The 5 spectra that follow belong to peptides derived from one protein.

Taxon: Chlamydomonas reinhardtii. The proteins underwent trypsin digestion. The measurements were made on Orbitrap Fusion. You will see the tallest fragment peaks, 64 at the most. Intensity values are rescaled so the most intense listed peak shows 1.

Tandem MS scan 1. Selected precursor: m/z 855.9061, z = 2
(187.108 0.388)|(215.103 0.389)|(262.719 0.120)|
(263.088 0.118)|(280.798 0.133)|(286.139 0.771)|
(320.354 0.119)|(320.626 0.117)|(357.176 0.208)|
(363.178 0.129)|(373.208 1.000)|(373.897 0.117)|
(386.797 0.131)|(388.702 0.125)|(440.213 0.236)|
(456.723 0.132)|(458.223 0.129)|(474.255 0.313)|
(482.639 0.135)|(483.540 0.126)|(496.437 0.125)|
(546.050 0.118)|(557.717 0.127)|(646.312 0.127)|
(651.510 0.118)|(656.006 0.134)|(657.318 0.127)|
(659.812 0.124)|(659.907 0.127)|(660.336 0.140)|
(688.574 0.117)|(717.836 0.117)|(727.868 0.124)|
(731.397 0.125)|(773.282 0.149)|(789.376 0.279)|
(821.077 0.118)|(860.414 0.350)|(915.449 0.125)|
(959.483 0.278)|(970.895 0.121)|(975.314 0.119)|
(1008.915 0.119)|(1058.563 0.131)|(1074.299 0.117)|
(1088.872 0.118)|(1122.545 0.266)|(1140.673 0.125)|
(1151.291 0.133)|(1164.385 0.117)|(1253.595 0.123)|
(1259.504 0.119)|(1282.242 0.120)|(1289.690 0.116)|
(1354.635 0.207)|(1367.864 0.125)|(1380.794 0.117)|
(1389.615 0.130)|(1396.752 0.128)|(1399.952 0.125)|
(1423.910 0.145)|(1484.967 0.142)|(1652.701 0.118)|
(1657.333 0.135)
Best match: DVAATMYVAEWTPEK, 99%
Ion assignments:
(187.108 0.388) a(2)|(215.103 0.389) b(2)|(262.719 0.120) none|
(263.088 0.118) none|(280.798 0.133) none|(286.139 0.771) b(3)|
(320.354 0.119) none|(320.626 0.117) none|(357.176 0.208) b(4)|
(363.178 0.129) none|(373.208 1.000) y(3)|(373.897 0.117) none|
(386.797 0.131) none|(388.702 0.125) none|(440.213 0.236) b(5)-18|
(456.723 0.132) none|(458.223 0.129) b(5)|(474.255 0.313) y(4)|
(482.639 0.135) none|(483.540 0.126) none|(496.437 0.125) none|
(546.050 0.118) none|(557.717 0.127) none|(646.312 0.127) none|
(651.510 0.118) none|(656.006 0.134) none|(657.318 0.127) none|
(659.812 0.124) none|(659.907 0.127) none|(660.336 0.140) y(5)|
(688.574 0.117) none|(717.836 0.117) none|(727.868 0.124) none|
(731.397 0.125) none|(773.282 0.149) none|(789.376 0.279) y(6)|
(821.077 0.118) none|(860.414 0.350) y(7)|(915.449 0.125) none|
(959.483 0.278) y(8)|(970.895 0.121) none|(975.314 0.119) none|
(1008.915 0.119) none|(1058.563 0.131) none|(1074.299 0.117) none|
(1088.872 0.118) none|(1122.545 0.266) y(9)|(1140.673 0.125) none|
(1151.291 0.133) none|(1164.385 0.117) none|(1253.595 0.123) y(10)|
(1259.504 0.119) none|(1282.242 0.120) none|(1289.690 0.116) none|
(1354.635 0.207) y(11)|(1367.864 0.125) none|(1380.794 0.117) none|
(1389.615 0.130) none|(1396.752 0.128) none|(1399.952 0.125) none|
(1423.910 0.145) none|(1484.967 0.142) none|(1652.701 0.118) none|
(1657.333 0.135) none

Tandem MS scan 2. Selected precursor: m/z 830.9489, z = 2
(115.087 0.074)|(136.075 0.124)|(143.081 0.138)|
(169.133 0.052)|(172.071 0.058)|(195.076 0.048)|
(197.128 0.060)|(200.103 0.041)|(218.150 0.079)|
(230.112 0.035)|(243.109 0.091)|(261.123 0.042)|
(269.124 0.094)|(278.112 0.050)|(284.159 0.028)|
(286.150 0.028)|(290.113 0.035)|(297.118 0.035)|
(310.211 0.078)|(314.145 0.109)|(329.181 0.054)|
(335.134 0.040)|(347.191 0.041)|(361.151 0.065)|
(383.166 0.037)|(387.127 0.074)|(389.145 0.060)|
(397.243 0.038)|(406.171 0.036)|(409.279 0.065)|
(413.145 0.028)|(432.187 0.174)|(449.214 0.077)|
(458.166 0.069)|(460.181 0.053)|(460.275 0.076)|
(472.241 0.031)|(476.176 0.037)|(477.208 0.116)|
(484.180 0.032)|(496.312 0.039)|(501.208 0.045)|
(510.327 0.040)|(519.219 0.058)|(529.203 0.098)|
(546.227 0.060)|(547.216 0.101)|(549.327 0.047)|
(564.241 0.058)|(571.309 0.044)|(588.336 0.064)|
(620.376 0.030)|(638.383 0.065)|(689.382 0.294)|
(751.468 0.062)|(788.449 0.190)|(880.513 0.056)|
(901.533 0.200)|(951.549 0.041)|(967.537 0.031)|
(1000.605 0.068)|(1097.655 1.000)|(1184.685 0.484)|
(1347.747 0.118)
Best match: AAGNYSPVLVTQLEAK, 99%
Ion assignments:
(115.087 0.074) a(2)|(136.075 0.124) imm. Y|(143.081 0.138) b(2)|
(169.133 0.052) PV-28 internal|(172.071 0.058) GN internal|(195.076 0.048) none|
(197.128 0.060) PV internal|(200.103 0.041) b(3)|(218.150 0.079) y(2)|
(230.112 0.035) TQ internal|(243.109 0.091) AGN internal|(261.123 0.042) none|
(269.124 0.094) none|(278.112 0.050) NY internal|(284.159 0.028) SPV internal|
(286.150 0.028) a(4)|(290.113 0.035) none|(297.118 0.035) b(4)-17|
(310.211 0.078) PVL internal|(314.145 0.109) b(4)|(329.181 0.054) y(3)-18|
(335.134 0.040) GNY internal|(347.191 0.041) y(3)|(361.151 0.065) none|
(383.166 0.037) none|(387.127 0.074) none|(389.145 0.060) none|
(397.243 0.038) SPVL internal|(406.171 0.036) AGNY internal|(409.279 0.065) PVLV internal|
(413.145 0.028) none|(432.187 0.174) none|(449.214 0.077) a(5)|
(458.166 0.069) none|(460.181 0.053) b(5)-17|(460.275 0.076) y(4)|
(472.241 0.031) TQLE internal|(476.176 0.037) none|(477.208 0.116) b(5)|
(484.180 0.032) none|(496.312 0.039) none|(501.208 0.045) none|
(510.327 0.040) PVLVT internal|(519.219 0.058) none|(529.203 0.098) none|
(546.227 0.060) b(6)-18|(547.216 0.101) b(6)-17|(549.327 0.047) y(10)(2+)|
(564.241 0.058) b(6)|(571.309 0.044) y(5)-17|(588.336 0.064) y(5)|
(620.376 0.030) none|(638.383 0.065) PVLVTQ internal|(689.382 0.294) y(6)|
(751.468 0.062) none|(788.449 0.190) y(7)|(880.513 0.056) none|
(901.533 0.200) y(8)|(951.549 0.041) none|(967.537 0.031) none|
(1000.605 0.068) y(9)|(1097.655 1.000) y(10)|(1184.685 0.484) y(11)|
(1347.747 0.118) y(12)

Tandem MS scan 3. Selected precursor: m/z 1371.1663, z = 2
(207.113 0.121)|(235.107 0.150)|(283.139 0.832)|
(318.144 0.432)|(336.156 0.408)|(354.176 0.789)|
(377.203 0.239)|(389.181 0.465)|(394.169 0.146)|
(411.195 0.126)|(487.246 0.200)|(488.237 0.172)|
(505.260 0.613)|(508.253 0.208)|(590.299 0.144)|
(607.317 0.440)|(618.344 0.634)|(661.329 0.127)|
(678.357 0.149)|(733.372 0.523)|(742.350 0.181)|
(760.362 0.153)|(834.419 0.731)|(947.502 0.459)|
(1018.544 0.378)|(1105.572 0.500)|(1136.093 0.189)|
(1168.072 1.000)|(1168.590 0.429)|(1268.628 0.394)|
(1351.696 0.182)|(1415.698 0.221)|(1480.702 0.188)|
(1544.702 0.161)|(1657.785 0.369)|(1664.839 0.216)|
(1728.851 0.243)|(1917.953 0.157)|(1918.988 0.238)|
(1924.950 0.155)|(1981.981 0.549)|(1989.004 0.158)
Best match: AYTAPGQAGPVALEM[+15.9949]YSALTDIQTEK, 99%
Ion assignments:
(207.113 0.121) a(2)|(235.107 0.150) b(2)|(283.139 0.832) PGQ internal|
(318.144 0.432) b(3)-18|(336.156 0.408) b(3)|(354.176 0.789) APGQ internal|
(377.203 0.239) y(3)|(389.181 0.465) b(4)-18|(394.169 0.146) none|
(411.195 0.126) PGQAG internal|(487.246 0.200) y(4)-18|(488.237 0.172) y(4)-17|
(505.260 0.613) y(4)|(508.253 0.208) PGQAGP internal|(590.299 0.144) none|
(607.317 0.440) none|(618.344 0.634) y(5)|(661.329 0.127) none|
(678.357 0.149) none|(733.372 0.523) y(6)|(742.350 0.181) b(8)-18|
(760.362 0.153) b(8)|(834.419 0.731) y(7)|(947.502 0.459) y(8)|
(1018.544 0.378) y(9)|(1105.572 0.500) y(10)|(1136.093 0.189) none|
(1168.072 1.000) y(22)(2+)|(1168.590 0.429) none|(1268.628 0.394) y(11)|
(1351.696 0.182) none|(1415.698 0.221) none|(1480.702 0.188) none|
(1544.702 0.161) y(13)|(1657.785 0.369) y(14)|(1664.839 0.216) y(15)-64|
(1728.851 0.243) y(15)|(1917.953 0.157) none|(1918.988 0.238) none|
(1924.950 0.155) y(17)|(1981.981 0.549) y(18)|(1989.004 0.158) y(19)-64

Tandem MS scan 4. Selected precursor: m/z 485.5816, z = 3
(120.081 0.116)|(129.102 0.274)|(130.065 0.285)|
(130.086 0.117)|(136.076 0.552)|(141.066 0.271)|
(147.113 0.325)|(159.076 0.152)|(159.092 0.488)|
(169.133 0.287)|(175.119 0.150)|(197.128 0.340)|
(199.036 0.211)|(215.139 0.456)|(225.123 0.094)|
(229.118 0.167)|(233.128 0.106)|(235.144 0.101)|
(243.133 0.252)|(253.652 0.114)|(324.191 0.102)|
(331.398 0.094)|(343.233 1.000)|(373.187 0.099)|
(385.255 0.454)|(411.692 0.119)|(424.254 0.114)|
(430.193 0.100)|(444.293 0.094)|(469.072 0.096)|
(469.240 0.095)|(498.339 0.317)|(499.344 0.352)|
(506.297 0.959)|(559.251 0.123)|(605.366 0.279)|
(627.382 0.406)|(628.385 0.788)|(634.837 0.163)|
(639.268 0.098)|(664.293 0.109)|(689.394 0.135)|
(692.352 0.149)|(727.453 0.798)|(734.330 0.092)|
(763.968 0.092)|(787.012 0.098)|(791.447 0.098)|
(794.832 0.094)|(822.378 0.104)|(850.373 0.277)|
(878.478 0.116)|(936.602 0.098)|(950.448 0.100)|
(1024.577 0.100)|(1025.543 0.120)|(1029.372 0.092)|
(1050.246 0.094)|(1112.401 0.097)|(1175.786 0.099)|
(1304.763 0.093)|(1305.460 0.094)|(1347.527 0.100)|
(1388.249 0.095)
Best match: ADDKFSWVYPVK, 99%
Ion assignments:
(120.081 0.116) imm. F|(129.102 0.274) y(1)-18|(130.065 0.285) none|
(130.086 0.117) y(1)-17|(136.076 0.552) imm. Y|(141.066 0.271) none|
(147.113 0.325) y(1)|(159.076 0.152) a(2)|(159.092 0.488) imm. W|
(169.133 0.287) none|(175.119 0.150) none|(197.128 0.340) none|
(199.036 0.211) none|(215.139 0.456) none|(225.123 0.094) none|
(229.118 0.167) none|(233.128 0.106) none|(235.144 0.101) none|
(243.133 0.252) none|(253.652 0.114) y(4)(2+)|(324.191 0.102) none|
(331.398 0.094) none|(343.233 1.000) y(3)|(373.187 0.099) SWV internal|
(385.255 0.454) none|(411.692 0.119) none|(424.254 0.114) none|
(430.193 0.100) b(4)|(444.293 0.094) none|(469.072 0.096) none|
(469.240 0.095) none|(498.339 0.317) none|(499.344 0.352) none|
(506.297 0.959) y(4)|(559.251 0.123) b(5)-18|(605.366 0.279) y(5)|
(627.382 0.406) none|(628.385 0.788) none|(634.837 0.163) y(10)(2+)|
(639.268 0.098) none|(664.293 0.109) b(6)|(689.394 0.135) none|
(692.352 0.149) y(11)(2+)|(727.453 0.798) none|(734.330 0.092) none|
(763.968 0.092) none|(787.012 0.098) none|(791.447 0.098) y(6)|
(794.832 0.094) none|(822.378 0.104) a(7)|(850.373 0.277) b(7)|
(878.478 0.116) y(7)|(936.602 0.098) none|(950.448 0.100) none|
(1024.577 0.100) none|(1025.543 0.120) y(8)|(1029.372 0.092) none|
(1050.246 0.094) none|(1112.401 0.097) none|(1175.786 0.099) none|
(1304.763 0.093) none|(1305.460 0.094) none|(1347.527 0.100) none|
(1388.249 0.095) none

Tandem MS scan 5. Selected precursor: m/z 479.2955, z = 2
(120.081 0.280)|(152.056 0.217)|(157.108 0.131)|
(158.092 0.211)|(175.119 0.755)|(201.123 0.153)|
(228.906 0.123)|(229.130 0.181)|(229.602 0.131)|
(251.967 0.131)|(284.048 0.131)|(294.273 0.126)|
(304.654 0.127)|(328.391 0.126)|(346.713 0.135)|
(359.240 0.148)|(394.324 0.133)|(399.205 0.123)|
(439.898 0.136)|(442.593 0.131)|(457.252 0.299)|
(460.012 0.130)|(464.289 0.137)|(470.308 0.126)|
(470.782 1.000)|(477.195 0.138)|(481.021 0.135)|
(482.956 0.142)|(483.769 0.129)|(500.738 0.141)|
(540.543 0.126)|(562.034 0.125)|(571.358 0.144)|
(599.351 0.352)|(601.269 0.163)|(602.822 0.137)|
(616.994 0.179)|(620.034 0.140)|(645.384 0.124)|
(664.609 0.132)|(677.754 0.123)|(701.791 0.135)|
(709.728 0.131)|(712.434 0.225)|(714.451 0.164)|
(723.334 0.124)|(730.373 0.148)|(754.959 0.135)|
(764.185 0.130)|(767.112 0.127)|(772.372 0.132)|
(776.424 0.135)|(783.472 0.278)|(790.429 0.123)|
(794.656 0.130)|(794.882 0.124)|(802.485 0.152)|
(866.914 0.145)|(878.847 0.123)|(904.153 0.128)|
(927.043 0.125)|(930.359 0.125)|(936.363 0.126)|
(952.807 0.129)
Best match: RSIIELAR, 98%
Ion assignments:
(120.081 0.280) none|(152.056 0.217) none|(157.108 0.131) y(1)-18|
(158.092 0.211) y(1)-17|(175.119 0.755) y(1)|(201.123 0.153) none|
(228.906 0.123) none|(229.130 0.181) y(2)-17|(229.602 0.131) none|
(251.967 0.131) none|(284.048 0.131) none|(294.273 0.126) none|
(304.654 0.127) none|(328.391 0.126) none|(346.713 0.135) none|
(359.240 0.148) y(3)|(394.324 0.133) none|(399.205 0.123) none|
(439.898 0.136) none|(442.593 0.131) none|(457.252 0.299) none|
(460.012 0.130) none|(464.289 0.137) none|(470.308 0.126) b(4)|
(470.782 1.000) precursor-17(2+)|(477.195 0.138) none|(481.021 0.135) none|
(482.956 0.142) none|(483.769 0.129) none|(500.738 0.141) none|
(540.543 0.126) none|(562.034 0.125) none|(571.358 0.144) a(5)|
(599.351 0.352) b(5)|(601.269 0.163) none|(602.822 0.137) none|
(616.994 0.179) none|(620.034 0.140) none|(645.384 0.124) none|
(664.609 0.132) none|(677.754 0.123) none|(701.791 0.135) none|
(709.728 0.131) none|(712.434 0.225) b(6)|(714.451 0.164) y(6)|
(723.334 0.124) none|(730.373 0.148) none|(754.959 0.135) none|
(764.185 0.130) none|(767.112 0.127) none|(772.372 0.132) none|
(776.424 0.135) none|(783.472 0.278) b(7)|(790.429 0.123) none|
(794.656 0.130) none|(794.882 0.124) none|(802.485 0.152) none|
(866.914 0.145) none|(878.847 0.123) none|(904.153 0.128) none|
(927.043 0.125) none|(930.359 0.125) none|(936.363 0.126) none|
(952.807 0.129) none

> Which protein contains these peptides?
Branched-chain-amino-acid aminotransferase (CHLRE_05g245900v5, A0A2K3DS60).

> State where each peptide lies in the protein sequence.
DVAATMYVAEWTPEK (71-85), AAGNYSPVLVTQLEAK (242-257), RSIIELAR (307-314), AYTAPGQAGPVALEMYSALTDIQTEK (359-384), ADDKFSWVYPVK (385-396).

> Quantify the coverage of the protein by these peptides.
Together they cover 77 out of 396 residues (19%).